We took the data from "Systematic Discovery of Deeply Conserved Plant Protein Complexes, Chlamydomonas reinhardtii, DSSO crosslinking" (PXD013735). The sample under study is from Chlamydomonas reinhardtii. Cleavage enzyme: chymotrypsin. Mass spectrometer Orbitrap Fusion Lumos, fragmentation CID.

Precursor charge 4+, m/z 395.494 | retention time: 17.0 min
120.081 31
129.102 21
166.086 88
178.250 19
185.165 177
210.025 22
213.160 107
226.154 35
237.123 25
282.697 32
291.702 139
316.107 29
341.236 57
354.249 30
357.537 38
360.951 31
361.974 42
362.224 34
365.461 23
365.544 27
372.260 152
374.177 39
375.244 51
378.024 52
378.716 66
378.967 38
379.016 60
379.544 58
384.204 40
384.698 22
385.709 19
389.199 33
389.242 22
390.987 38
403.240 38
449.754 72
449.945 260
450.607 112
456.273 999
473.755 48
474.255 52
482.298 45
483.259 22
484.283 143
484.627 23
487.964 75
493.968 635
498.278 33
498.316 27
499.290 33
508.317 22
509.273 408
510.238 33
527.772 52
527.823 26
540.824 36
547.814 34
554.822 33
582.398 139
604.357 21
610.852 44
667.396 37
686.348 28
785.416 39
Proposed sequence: VLNEKGEKVPLPKK
Match probability: 99%
Calculated mass: 1577.9505 Da; Cleavages seen: 9 of 13; From protein: ATP synthase subunit beta, mitochondrial (ATP2, P38482); Species: Chlamydomonas reinhardtii; Specificity: one end was not made by the enzyme
Fragment ions:
120.081 31 ?
129.102 21 y1-H2O+
166.086 88 ?
178.250 19 ?
185.165 177 a2+
210.025 22 ?
213.160 107 b2+
226.154 35 internal-PK
237.123 25 ?
282.697 32 ?
291.702 139 y5++
316.107 29 ?
341.236 57 y6++
354.249 30 y3-H2O+
357.537 38 ?
360.951 31 ?
361.974 42 ?
362.224 34 ?
365.461 23 ?
365.544 27 b10+++
372.260 152 y3+
374.177 39 ?
375.244 51 y10+++
378.024 52 ?
378.716 66 ?
378.967 38 ?
379.016 60 ?
379.544 58 ?
384.204 40 ?
384.698 22 ?
385.709 19 b7++
389.199 33 ?
389.242 22 ?
390.987 38 ?
403.240 38 b11+++
449.754 72 b8++
449.945 260 ?
450.607 112 ?
456.273 999 y12+++
473.755 48 ?
474.255 52 ?
482.298 45 ?
483.259 22 ?
484.283 143 ?
484.627 23 ?
487.964 75 ?
493.968 635 y13+++
498.278 33 ?
498.316 27 y9++
499.290 33 b9++
508.317 22 ?
509.273 408 ?
510.238 33 ?
527.772 52 ?
527.823 26 ?
540.824 36 ?
547.814 34 b10++
554.822 33 ?
582.398 139 y5+
604.357 21 b11++
610.852 44 ?
667.396 37 ?
686.348 28 ?
785.416 39 ?